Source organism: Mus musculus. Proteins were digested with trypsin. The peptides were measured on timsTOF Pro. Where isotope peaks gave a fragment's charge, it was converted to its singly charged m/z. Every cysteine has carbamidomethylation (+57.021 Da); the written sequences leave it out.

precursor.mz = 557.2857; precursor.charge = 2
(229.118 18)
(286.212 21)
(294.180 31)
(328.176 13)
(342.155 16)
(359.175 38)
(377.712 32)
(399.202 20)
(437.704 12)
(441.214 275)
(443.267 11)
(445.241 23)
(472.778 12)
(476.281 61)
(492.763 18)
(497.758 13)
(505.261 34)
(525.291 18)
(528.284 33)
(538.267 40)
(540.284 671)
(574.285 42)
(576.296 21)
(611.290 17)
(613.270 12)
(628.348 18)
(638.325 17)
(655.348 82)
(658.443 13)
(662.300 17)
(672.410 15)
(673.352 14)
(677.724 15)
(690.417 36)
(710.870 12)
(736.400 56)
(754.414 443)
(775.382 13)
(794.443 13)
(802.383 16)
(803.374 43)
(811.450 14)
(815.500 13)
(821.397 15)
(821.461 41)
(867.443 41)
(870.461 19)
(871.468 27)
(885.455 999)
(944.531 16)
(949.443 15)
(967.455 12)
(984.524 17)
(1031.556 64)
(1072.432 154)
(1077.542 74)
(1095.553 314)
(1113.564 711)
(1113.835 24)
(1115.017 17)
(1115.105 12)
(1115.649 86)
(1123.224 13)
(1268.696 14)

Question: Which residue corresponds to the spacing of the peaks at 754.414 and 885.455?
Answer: A difference of 131.041 is observed; it matches methionine (M), residue mass 131.040.

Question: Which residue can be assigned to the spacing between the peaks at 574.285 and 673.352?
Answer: Here the gap is 99.067, a match for valine (V) with its residue mass of 99.068.

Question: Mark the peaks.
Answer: {"294.180": "y2+", "441.214": "y3+", "540.284": "y4+", "754.414": "y5+", "377.712": "y5++", "885.455": "y6+", "984.524": "y7+", "492.763": "y7++", "229.118": "b2+", "574.285": "b4+", "673.352": "b5+", "967.455": "b7+", "690.417": "y5-CH4SO+", "821.461": "y6-CH4SO+", "655.348": "b5-H2O+", "328.176": "b5-H2O++", "802.383": "b6-H2O+", "803.374": "b6-NH3+", "949.443": "b7-H2O+", "525.291": "p-CH4SO++", "1113.564": "p+"}

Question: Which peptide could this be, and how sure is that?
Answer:
#1 EVMK(hib)VM(ox)FK, probability 90%

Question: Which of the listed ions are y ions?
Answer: y2, y3, y4, y5, y6 and y7.

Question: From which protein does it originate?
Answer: Acyl-coenzyme A thioesterase 13 (Acot13, Q9CQR4), residues 10 to 17.